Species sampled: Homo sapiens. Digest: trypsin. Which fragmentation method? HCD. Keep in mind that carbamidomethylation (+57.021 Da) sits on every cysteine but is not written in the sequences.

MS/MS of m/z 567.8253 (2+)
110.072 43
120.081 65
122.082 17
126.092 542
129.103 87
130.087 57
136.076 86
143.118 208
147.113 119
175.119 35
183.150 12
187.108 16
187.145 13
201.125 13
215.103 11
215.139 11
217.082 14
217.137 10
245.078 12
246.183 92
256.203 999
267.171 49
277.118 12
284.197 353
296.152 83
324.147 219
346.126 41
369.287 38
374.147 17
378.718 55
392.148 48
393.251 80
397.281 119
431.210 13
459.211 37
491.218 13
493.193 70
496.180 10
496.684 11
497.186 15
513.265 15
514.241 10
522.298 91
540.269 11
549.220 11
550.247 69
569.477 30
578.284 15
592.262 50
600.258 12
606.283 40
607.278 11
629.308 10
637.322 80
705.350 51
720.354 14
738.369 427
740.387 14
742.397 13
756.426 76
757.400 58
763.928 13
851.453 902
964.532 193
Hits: {"[Acetyl]-KLITDEFVK": "likely", "K[Acetyl]LITDEFVK": "long shot"}
Measured neutral mass: 1133.636 Da
Marked peaks (first sequence):
* 256.203 = a2
* 851.453 = y7
* 738.369 = y6
* 284.197 = b2
* 143.118 = a1
* 964.532 = y8
* 397.281 = b3
* 147.113 = y1
* 246.183 = y2
* 522.298 = y4
* 129.103 = y1-H2O
* 637.322 = y5
* 393.251 = y3
* 493.193 = int. TDEF
* 120.081 = imm(F)
* 130.087 = y1-NH3
* 267.171 = b2-NH3
* 392.148 = int. DEF
* 346.126 = int. TDE
* 369.287 = a3
* 459.211 = int. ITDE
* 720.354 = y6-H2O
* 217.082 = int. TD
* 187.145 = int. IT-CO
* 742.397 = b6
* 491.218 = int. DEFV
* 245.078 = int. DE
* 277.118 = int. EF
* 215.139 = int. IT